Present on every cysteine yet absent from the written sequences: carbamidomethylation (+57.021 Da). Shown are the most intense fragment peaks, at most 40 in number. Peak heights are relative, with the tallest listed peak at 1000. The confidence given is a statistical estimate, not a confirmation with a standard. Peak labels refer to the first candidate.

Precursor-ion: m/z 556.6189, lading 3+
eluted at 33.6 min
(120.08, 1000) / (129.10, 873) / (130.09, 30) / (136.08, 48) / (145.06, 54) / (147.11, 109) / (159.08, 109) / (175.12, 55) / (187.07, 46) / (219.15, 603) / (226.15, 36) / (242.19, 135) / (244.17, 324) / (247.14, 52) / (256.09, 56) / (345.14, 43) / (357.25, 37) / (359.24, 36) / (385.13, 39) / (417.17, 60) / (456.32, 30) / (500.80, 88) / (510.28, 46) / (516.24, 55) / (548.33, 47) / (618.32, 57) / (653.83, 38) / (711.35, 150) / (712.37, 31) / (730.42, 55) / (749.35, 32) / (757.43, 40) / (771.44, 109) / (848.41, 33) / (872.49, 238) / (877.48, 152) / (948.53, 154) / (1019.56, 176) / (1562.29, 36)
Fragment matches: 120.08 immonium F; 219.15 a2; 1019.56 y9; 948.53 y8; 877.48 y7; 711.35 y13++; 159.08 int(AS); 618.32 y11++; 175.12 y1; 730.42 y6; 247.14 b2; 187.07 int(DA); 510.28 y9++; 359.24 y3
Putative peptide: FVDASEAAFNKELAR - firm, 99%
PTMs: none
Chemical formula: C74H114N20O24
Precursor mass error: +2.0 ppm
Share of listed intensity explained: 51%
Bond coverage: 8 of 14
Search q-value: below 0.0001
Protein: Beta-lactamase, type II (CCNA_02223, A0A0H3C8I8)
Location: 267-281
Precursor neutral mass: 1666.835 Da
Residues the ladder does not order: F1-V2, D3-A4, S5-E6, N10-E12, L13-A14
Probable co-eluting peptide: LKTWEVLPK [z=2] - 147.11 y1; 242.19 b2; 244.17 y2; 357.25 y3; 456.32 y4; 757.43 b6; 771.44 y6; 872.49 y7

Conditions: The sample comes from Caulobacter vibrioides. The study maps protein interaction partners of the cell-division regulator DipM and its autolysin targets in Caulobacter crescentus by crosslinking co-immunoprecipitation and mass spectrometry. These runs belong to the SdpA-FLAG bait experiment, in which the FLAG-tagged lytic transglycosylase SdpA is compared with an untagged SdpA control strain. Sample details: strain: NA1000 derivative; material: cells; extract: anti-FLAG co-immunoprecipitation after formaldehyde crosslinking. Peptides were generated by digestion with trypsin. Measured on Q Exactive Plus (HCD).